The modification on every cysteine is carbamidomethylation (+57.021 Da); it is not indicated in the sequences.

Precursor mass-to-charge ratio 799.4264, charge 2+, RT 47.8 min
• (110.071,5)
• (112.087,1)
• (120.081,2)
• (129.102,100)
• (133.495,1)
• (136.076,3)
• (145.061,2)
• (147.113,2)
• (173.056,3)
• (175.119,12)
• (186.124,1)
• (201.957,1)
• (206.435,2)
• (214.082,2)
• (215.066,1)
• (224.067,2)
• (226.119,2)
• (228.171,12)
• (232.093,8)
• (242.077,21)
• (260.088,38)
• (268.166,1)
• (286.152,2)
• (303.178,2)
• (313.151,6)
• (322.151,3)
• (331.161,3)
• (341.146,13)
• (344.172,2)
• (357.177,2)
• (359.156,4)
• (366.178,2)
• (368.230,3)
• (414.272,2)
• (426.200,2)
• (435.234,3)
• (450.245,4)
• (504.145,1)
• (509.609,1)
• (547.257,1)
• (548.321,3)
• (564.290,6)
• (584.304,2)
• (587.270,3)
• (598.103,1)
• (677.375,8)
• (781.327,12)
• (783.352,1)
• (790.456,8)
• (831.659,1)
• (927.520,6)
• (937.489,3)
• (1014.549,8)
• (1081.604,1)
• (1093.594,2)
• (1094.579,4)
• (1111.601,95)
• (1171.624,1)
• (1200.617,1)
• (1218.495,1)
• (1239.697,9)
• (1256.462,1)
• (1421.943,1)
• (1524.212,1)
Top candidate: DGSVKPSHLLNFQR - very high
Formula: C70H112N22O21
Calculated monoisotopic mass: 1596.8372 Da
Share of listed intensity explained: 63%
Measured neutral mass: 1596.838 Da
Order taken from the database: D1-G2
Identified fragments:
175.119 → y1
303.178 → y2
450.245 → y3
564.290 → y4
677.375 → y5
790.456 → y6
927.520 → y7
1014.549 → y8
1111.601 → y9
1239.697 → y10
173.056 → b2
260.088 → b3
359.156 → b4
584.304 → b6
286.152 → y2-17
1093.594 → y9-18
1094.579 → y9-17
242.077 → b3-18
341.146 → b4-18
145.061 → a2
232.093 → a3
331.161 → a4
228.171 → internal VK
322.151 → internal PSH
435.234 → internal PSHL
548.321 → internal PSHLL
110.071 → imm H
112.087 → imm R-17
120.081 → imm F

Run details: Sample origin: Homo sapiens. Sample details: clinical group: histologically normal; time: adult; material: liver; extract: basic reversed-phase peptide fractionation; method: basic reversed-phase fractionation, LTQ Orbitrap Elite; fraction: 20. Proteolysis: trypsin. The fragmentation method was HCD.